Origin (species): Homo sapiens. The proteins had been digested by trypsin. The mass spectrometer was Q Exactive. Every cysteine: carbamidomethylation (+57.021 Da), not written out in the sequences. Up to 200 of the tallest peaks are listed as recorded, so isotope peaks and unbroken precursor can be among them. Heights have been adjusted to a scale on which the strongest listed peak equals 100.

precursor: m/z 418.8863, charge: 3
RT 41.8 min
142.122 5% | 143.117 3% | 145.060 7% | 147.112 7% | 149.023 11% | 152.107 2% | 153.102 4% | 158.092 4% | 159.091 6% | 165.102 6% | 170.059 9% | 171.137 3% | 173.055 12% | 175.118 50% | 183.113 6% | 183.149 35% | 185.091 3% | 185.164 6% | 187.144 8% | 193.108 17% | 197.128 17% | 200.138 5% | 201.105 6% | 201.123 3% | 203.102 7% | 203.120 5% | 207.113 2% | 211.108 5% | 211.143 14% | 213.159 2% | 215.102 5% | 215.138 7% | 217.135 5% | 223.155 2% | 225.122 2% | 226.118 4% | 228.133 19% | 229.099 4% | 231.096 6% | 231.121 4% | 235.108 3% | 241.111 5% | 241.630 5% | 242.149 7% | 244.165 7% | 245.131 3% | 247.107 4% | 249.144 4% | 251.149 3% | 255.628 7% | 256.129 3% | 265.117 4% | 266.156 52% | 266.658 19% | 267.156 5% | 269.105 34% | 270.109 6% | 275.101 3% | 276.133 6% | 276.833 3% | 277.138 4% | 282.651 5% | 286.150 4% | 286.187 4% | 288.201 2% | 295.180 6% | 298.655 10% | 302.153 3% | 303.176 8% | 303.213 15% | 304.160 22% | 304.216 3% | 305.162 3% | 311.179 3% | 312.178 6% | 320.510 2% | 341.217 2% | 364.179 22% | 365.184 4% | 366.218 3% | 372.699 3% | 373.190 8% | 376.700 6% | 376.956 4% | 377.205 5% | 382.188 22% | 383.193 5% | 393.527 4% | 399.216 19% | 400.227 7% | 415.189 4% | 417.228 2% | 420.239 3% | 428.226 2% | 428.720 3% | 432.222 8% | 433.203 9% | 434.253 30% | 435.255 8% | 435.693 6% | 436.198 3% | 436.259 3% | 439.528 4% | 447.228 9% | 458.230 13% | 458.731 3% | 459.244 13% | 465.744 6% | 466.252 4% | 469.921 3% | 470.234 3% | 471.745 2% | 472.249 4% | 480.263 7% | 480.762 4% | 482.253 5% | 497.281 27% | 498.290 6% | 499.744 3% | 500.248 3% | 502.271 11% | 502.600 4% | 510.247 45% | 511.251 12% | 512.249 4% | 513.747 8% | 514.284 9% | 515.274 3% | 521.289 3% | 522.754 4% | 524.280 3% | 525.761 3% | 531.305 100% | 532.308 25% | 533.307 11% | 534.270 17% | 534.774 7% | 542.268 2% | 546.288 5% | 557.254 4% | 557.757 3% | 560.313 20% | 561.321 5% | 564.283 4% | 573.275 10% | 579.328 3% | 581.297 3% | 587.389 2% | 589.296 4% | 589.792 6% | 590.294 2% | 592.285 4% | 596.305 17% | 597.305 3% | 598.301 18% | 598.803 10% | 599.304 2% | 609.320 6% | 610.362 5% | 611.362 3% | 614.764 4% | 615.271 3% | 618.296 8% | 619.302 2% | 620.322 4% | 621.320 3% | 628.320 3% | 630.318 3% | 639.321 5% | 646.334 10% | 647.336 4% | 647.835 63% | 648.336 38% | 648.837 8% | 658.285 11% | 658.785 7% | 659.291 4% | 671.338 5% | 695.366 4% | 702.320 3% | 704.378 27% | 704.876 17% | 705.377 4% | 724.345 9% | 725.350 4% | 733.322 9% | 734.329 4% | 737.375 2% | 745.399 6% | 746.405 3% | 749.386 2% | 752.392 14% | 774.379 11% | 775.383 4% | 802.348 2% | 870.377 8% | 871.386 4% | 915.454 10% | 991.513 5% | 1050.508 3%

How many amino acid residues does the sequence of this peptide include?
It contains 10 residues.

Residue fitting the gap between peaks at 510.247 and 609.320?
Delta = 99.073; match: valine (V) (residue mass 99.068).

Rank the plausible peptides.
* HMLQVDPMKR: 99%

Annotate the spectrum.
  158.092 y1-NH3
  175.118 y1
  241.111 a2
  255.628 b4++
  256.129 b4++ isotope
  266.156 y4++
  266.658 y4++ isotope
  269.105 b2
  270.109 b2 isotope
  286.187 y2-NH3
  303.213 y2
  304.216 y2 isotope
  341.217 int LQV
  364.179 b3-H2O
  365.184 b3-H2O isotope
  373.190 int MLQ
  382.188 b3
  383.193 b3 isotope
  417.228 y3-NH3
  428.226 y7-H2O++
  428.720 y7-NH3++
  434.253 y3
  435.255 y3 isotope
  436.259 y3 2nd isotope
  482.253 a4
  510.247 b4
  511.251 b4 isotope
  514.284 y4-NH3
  531.305 y4
  532.308 y4 isotope
  533.307 y4 2nd isotope
  592.285 b5-NH3
  609.320 b5
  628.320 y5-H2O
  646.334 y5
  647.336 y5 isotope
  724.345 b6
  725.350 b6 isotope
  745.399 y6
  746.405 y6 isotope